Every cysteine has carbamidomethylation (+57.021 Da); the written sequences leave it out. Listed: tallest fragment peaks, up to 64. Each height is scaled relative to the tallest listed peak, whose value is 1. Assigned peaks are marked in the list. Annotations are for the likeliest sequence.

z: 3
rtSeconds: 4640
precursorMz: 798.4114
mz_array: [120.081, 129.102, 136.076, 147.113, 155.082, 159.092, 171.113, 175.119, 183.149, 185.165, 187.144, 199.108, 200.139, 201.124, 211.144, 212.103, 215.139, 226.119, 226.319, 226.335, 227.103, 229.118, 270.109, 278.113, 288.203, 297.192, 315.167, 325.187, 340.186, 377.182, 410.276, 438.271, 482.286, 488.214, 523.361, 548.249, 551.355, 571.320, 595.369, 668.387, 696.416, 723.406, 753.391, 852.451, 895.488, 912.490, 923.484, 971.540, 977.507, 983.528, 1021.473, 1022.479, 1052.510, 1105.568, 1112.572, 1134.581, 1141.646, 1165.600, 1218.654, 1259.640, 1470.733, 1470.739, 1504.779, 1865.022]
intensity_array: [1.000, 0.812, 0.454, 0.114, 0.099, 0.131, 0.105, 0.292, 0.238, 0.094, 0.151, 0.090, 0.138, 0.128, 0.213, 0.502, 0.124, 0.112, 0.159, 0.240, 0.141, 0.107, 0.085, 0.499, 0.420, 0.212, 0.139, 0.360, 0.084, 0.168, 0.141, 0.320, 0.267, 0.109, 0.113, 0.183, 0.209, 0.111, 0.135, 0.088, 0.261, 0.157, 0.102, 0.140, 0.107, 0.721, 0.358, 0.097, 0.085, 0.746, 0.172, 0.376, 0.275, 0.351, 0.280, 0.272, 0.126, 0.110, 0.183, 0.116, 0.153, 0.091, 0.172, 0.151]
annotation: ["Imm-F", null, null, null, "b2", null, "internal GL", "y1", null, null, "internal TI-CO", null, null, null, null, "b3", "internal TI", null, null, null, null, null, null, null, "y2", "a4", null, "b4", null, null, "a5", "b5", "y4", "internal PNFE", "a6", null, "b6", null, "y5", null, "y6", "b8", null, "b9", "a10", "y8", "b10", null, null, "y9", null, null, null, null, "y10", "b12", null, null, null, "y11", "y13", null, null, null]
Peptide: PGGLLLGDEAPNFEAN[Deamidated]TTIGHIR (probable, 95%)
Theoretical neutral mass: 2392.2023 Da | Precursor mass error: +4.2 ppm | Bond coverage: 17 of 22 | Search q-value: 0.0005 | Species: Rattus norvegicus

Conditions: The sample derives from Rattus norvegicus. Sample conditions: strain: Brown Norway; material: visual cortex; treatment: orchiectomy. The digesting enzyme was trypsin. Note that the instrument was Orbitrap Exploris 480.